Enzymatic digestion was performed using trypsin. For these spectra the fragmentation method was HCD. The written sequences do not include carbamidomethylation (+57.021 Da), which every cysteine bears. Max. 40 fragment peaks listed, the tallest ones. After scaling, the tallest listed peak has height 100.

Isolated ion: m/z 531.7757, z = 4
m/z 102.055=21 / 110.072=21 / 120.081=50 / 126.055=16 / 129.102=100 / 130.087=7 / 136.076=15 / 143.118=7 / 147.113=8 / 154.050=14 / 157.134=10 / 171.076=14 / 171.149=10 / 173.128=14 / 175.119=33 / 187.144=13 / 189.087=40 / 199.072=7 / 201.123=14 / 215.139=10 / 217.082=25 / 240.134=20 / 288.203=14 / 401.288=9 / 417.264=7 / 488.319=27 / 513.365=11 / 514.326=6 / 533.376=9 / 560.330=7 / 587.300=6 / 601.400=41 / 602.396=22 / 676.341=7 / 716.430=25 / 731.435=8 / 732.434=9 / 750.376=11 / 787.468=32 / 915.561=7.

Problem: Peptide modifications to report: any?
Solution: Yes. Present: deamidation on N14.

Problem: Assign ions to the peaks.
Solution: 175.12: y1; 288.20: y2; 401.29: y3; 488.32: y4; 601.40: y5; 716.43: y6; 787.47: y7; 915.56: y8; 560.33: y10 2+; 217.08: b2; 587.30: b5; 199.07: b2-H2O; 189.09: a2; 173.13: internal-IS-CO; 201.12: internal-IS; 102.06: immonium E; 120.08: immonium F

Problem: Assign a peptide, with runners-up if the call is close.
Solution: SEEKISDSEGFKAN[Deamidated]LSLLR (very strong)

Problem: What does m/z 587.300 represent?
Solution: The identity of the m/z 587.300 peak is b5: the first 5 residues (SEEKI), charge 1+.